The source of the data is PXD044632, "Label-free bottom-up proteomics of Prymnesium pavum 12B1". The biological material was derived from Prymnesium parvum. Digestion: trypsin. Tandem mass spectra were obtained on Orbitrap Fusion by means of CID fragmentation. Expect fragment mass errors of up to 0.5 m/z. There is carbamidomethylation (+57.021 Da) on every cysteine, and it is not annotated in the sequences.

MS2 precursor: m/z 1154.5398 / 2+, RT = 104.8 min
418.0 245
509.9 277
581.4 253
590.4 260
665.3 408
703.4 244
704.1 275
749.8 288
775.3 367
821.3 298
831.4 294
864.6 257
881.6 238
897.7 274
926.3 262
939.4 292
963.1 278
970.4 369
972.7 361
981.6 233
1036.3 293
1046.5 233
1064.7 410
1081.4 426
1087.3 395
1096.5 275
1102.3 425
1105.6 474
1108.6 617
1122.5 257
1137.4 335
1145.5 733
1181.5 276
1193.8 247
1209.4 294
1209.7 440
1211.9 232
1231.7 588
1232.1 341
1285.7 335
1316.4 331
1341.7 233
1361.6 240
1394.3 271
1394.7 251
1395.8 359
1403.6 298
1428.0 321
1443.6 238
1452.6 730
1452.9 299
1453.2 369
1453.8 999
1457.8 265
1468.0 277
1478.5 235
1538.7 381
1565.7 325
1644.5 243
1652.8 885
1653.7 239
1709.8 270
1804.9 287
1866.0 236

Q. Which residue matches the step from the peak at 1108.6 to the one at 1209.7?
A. A difference of 101.1 is observed; it matches threonine (T), residue mass 101.0.

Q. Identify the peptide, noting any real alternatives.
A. QGEVLESLGWTNYQLGDNER
Chance of being right: 0.99

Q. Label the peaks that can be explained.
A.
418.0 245 y3
509.9 277 none
581.4 253 none
590.4 260 y5
665.3 408 none
703.4 244 y6
704.1 275 none
749.8 288 none
775.3 367 none
821.3 298 none
831.4 294 y7
864.6 257 none
881.6 238 none
897.7 274 none
926.3 262 none
939.4 292 none
963.1 278 none
970.4 369 none
972.7 361 none
981.6 233 none
1036.3 293 none
1046.5 233 none
1064.7 410 none
1081.4 426 none
1087.3 395 none
1096.5 275 none
1102.3 425 none
1105.6 474 none
1108.6 617 y9
1122.5 257 none
1137.4 335 none
1145.5 733 p-H2O²⁺
1181.5 276 none
1193.8 247 none
1209.4 294 none
1209.7 440 y10
1211.9 232 none
1231.7 588 none
1232.1 341 none
1285.7 335 none
1316.4 331 none
1341.7 233 none
1361.6 240 none
1394.3 271 none
1394.7 251 none
1395.8 359 y11
1403.6 298 none
1428.0 321 none
1443.6 238 none
1452.6 730 y12
1452.9 299 none
1453.2 369 none
1453.8 999 none
1457.8 265 none
1468.0 277 none
1478.5 235 none
1538.7 381 none
1565.7 325 y13
1644.5 243 none
1652.8 885 y14
1653.7 239 y14 iso1
1709.8 270 none
1804.9 287 none
1866.0 236 none

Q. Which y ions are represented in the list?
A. y3, y5, y6, y7, y9, y10, y11, y12, y13 and y14.

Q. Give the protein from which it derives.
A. CHAT domain-containing protein (AB1Y20_005599, A0AB34J4N6), residues 159 to 178.

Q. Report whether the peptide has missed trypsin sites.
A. No missed cleavages.